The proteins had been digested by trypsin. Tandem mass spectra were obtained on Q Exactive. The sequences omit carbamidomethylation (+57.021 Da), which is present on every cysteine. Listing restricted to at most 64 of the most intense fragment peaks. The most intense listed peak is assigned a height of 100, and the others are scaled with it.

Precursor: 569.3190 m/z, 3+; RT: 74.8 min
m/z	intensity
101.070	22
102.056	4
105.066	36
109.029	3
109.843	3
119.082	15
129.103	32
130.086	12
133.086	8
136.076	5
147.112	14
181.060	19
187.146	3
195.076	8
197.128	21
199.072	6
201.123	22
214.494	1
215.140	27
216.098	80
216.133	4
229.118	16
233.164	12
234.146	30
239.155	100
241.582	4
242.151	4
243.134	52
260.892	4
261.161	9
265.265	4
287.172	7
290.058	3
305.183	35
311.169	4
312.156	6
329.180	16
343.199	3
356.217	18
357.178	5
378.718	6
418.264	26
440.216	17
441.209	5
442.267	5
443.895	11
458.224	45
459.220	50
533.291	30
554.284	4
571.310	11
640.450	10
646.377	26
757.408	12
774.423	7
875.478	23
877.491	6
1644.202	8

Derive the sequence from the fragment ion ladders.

The precursor's neutral mass is 1704.935 Da, given m/z 569.3190 and charge 3+.

y ladder (C-terminus first), start = water + proton (19.018):
y1 147.112: +128.094 = K
y2 234.146: +87.034 = S
y3 305.183: +71.037 = A
y4 418.264: +113.081 = L/I
y5 533.291: +115.027 = D
y6 646.377: +113.086 = L/I
y7 774.423: +128.046 = Q
y8 875.478: +101.055 = T
The last y ion falls 830.46 short of MH+, which corresponds to residues left unassigned

We read the b series from the N-terminus, starting from a proton (1.007):
b2 216.098: +215.091 = a gap that could be N + T, or Q + S
b3 329.180: +113.082 = L/I
b4 458.224: +129.044 = E
b5 571.310: +113.086 = L/I

b 571.310 plus y 875.478 differs from the neutral mass plus two protons by 260.16 = a gap that could be F + L/I

Combined: <215.091>LEL<260.16>TQLDLASK. These steps give only the mass of each gap. Each L may be isoleucine.

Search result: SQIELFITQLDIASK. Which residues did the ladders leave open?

SQ accounts for the 215.091 gap (calc. 215.091).
FI accounts for the 260.16 gap (calc. 260.152).
Peptide mass: 1704.930 Da (calculated).

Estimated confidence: 99%
Annotated peaks: 216.10 (b2) | 243.13 (int(IE)) | 458.22 (b4) | 305.18 (y3) | 129.10 (y1-H2O) | 234.15 (y2) | 533.29 (y5) | 215.14 (int(IT)) | 646.38 (y6) | 418.26 (y4) | 875.48 (y8) | 201.12 (y4-NH3++) | 101.07 (Q immonium) | 197.13 (int(IT-H2O)) | 356.22 (int(IEL)) | 440.22 (b4-H2O) | 229.12 (int(LD)) | 329.18 (b3) | 147.11 (y1) | 130.09 (y1-NH3) | 233.16 (int(LF-CO)) | 757.41 (y7-NH3) | 571.31 (b5) | 261.16 (int(LF)) | 287.17 (y3-H2O) | 774.42 (y7) | 312.16 (b3-NH3) | 199.07 (b2-NH3) | 378.72 (y7-H2O++) | 357.18 (int(QLD)) | 216.13 (y2-H2O) | 311.17 (b3-H2O) | 554.28 (b5-NH3) | 102.06 (E immonium) | 242.15 (int(QI)) | 187.15 (int(IT-CO)) | 343.20 (int(ITQ))